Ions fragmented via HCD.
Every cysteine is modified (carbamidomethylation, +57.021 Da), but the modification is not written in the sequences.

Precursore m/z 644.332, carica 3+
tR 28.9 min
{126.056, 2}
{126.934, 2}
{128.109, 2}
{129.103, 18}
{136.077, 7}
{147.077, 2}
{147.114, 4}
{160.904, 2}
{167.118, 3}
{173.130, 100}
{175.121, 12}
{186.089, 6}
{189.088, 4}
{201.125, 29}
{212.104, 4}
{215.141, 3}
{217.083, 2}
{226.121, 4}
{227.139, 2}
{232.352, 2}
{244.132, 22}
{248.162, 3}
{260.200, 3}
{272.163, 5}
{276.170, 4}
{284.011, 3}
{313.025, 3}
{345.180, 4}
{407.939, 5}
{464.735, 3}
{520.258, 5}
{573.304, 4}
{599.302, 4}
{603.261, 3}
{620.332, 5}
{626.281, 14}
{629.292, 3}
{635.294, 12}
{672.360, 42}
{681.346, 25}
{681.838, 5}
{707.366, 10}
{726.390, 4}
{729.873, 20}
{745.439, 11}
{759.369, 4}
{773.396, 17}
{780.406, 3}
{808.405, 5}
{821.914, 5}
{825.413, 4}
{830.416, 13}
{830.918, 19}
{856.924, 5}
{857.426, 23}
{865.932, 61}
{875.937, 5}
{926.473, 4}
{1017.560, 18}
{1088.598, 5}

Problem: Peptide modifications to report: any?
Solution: None to report.

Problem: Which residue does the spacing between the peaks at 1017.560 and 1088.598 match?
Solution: Gap: 71.038 | Match: alanine (A) | Residue mass: 71.037

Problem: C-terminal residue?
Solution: Arginine, i.e. R.

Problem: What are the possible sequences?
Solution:
* SIANSDGPTAGSQTPPFKR (0.99)

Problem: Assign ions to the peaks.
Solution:
| m/z | ion |
|---|---|
| 173.130 | a2 |
| 175.121 | y1 |
| 186.089 | AN internal |
| 201.125 | b2 |
| 272.163 | b3 |
| 672.360 | y13^2 |
| 729.873 | y14^2 |
| 745.439 | y6 |
| 773.396 | y15^2 |
| 821.914 | y16-NH3^2 |
| 830.416 | y16^2 |
| 830.918 | y16^2 13C |
| 856.924 | y17-H2O^2 |
| 857.426 | y17-NH3^2 |
| 865.932 | y17^2 |
| 1017.560 | y9 |
| 1088.598 | y10 |